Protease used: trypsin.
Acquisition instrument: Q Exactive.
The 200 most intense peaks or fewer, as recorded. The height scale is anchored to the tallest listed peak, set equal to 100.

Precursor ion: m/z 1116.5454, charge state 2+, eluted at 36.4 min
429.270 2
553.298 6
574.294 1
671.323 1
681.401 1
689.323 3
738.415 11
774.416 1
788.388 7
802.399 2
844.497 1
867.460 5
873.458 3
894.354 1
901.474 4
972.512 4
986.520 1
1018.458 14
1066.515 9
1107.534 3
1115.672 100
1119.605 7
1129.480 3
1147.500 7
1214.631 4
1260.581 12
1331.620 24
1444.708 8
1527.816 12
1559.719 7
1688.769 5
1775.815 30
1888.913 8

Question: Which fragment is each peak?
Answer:
ion	m/z
y_4+	553.298
int PFISE	574.294
y_5+	681.401
y_6+	738.415
b_7+	788.388
y_7+	867.460
b_8+	901.474
b_9+	972.512
y_8+	1018.458
precursor-H2O++	1107.534
y_9-H2O+	1129.480
y_9+	1147.500
b_11+	1214.631
y_10+	1260.581
y_11+	1331.620
y_12+	1444.708
y_13+	1559.719
y_14+	1688.769
y_15+	1775.815
y_16+	1888.913

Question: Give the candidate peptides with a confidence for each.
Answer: {"VPFISEDIALEC(+47.98)EGKDKYK": "highly likely, 90%"}

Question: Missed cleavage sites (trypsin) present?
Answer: Uncut after K15 and K17; total 2.

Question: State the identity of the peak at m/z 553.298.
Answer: Peak m/z 553.298 -> y_4+: the last 4 residues (DKYK), charge 1+.